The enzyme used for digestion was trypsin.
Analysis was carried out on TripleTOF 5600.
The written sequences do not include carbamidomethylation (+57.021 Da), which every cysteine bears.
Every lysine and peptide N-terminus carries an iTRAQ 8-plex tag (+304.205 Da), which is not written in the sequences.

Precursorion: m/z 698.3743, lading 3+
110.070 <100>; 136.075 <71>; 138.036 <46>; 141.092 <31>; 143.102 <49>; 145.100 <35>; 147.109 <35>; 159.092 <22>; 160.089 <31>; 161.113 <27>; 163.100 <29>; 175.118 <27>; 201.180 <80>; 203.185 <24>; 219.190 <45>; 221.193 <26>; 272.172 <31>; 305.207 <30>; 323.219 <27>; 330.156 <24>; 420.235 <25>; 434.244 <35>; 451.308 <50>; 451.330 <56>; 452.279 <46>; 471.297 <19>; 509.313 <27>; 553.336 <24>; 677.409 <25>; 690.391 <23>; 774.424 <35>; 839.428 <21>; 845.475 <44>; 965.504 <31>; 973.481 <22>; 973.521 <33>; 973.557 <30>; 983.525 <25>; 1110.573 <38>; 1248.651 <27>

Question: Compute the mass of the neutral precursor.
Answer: 2092.101 Da, the result of (m/z minus 1.00728) times 3.

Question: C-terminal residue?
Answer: R (arginine).

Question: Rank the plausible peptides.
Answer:
1. FTLSETHQAFQNLPR - 0.99

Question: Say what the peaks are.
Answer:
immonium H: 110.070
y1+: 175.118
y2+: 272.172
b1+: 452.279
b2+: 553.336
y6+: 774.424
y7+: 845.475
y8+: 973.521
b6+: 983.525
y9+: 1110.573
b8+: 1248.651